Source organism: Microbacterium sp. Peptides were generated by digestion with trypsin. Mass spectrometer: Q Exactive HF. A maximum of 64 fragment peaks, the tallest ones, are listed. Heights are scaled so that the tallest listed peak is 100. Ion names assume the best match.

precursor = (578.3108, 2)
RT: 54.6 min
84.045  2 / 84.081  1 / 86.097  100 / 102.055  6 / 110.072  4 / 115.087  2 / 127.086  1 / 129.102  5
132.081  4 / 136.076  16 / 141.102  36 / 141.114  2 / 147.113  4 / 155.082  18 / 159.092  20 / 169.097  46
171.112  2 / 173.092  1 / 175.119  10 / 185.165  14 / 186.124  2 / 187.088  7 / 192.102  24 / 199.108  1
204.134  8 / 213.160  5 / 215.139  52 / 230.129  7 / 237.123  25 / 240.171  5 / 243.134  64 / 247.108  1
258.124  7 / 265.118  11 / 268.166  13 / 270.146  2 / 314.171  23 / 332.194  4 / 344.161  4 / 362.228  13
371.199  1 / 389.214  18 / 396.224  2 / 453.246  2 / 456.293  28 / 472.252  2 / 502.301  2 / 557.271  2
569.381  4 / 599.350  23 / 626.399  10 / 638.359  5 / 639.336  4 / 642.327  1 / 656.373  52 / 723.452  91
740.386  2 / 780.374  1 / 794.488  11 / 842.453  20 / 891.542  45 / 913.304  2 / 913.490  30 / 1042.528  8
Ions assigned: Imm-E-H2O 84.045 | Imm-K-NH3 84.081 | Imm-L/I 86.097 | Imm-E 102.055 | internal-GP-CO 127.086 | y1-H2O 129.102 | y1 147.113 | internal-GP 155.082 | Imm-W 159.092 | internal-LG 171.112 | y2-H2O 186.124 | y2 204.134 | a2 215.139 | internal-AW-CO 230.129 | b2 243.134 | internal-AW 258.124 | internal-GPL 268.166 | b3 314.171 | y3 332.194 | y4 389.214 | internal-PLGQ 396.224 | internal-PLGQG 453.246 | y5 502.301 | b5 557.271 | y6 599.350 | y7 656.373 | y8 842.453 | y9 913.490 | y10 1042.528
Top hit: IEAWGPLGQGK
Posterior probability: 0.99
Mods: none
Formula: C53H82N14O15
Calculated monoisotopic mass: 1154.6084 Da
Precursor error: -1.2 ppm
Intensity explained: 53%
Measured neutral mass: 1154.607 Da
Order not fixed by the main ion series: none
Another precursor seems to contribute: YTPAPGLPALR (2+, m/z 578.33): y1 175.119 | b2 265.118 | y4 456.293 | y5 569.381 | y6 626.399 | y7 723.452 | y8 794.488 | y9 891.542